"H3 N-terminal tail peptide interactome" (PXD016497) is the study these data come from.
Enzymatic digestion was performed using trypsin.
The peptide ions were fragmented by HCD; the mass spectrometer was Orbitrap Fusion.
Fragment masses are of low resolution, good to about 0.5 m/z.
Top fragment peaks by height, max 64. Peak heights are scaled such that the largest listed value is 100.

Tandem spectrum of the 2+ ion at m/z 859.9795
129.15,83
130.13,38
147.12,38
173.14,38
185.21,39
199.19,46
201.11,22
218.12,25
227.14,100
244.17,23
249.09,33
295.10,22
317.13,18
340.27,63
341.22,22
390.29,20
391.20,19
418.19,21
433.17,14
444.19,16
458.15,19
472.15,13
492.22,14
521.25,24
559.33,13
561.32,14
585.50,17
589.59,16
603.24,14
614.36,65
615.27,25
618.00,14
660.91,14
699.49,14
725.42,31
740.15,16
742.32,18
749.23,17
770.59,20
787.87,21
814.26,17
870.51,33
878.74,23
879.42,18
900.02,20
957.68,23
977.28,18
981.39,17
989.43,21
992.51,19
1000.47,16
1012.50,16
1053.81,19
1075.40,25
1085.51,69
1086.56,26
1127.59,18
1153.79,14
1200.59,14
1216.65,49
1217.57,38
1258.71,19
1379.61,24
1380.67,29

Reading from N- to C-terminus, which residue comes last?
K = lysine.

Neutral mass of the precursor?
1717.944 Da, where the mass equals 2 times (m/z − 1.00728).

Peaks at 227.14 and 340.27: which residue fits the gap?
It works out to 113.13, which fits leucine or isoleucine (L/I) (residue mass 113.08).

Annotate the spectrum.
y1-H2O = 129.15, y1 = 147.12, a2 = 199.19, y2-NH3 = 201.11, y2 = 218.12, b2 = 227.14, y3 = 317.13, b3 = 340.27, y4 = 418.19, y6 = 614.36, y6 iso1 = 615.27, y7-NH3 = 725.42, y7 = 742.32, y8 = 870.51, y10 = 1085.51, y10 iso1 = 1086.56, y11 = 1216.65, y11 iso1 = 1217.57, y12 = 1379.61

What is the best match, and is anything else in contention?
ILLYMSQQQPVTVAK, secure, 99%

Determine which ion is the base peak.
The peak at m/z 227.14 belongs to b2, i.e. the first 2 residues (IL), charge 1+.

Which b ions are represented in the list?
b2 and b3.

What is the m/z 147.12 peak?
The signal at m/z 147.12 is annotated y1: the last residue (K), charge 1+.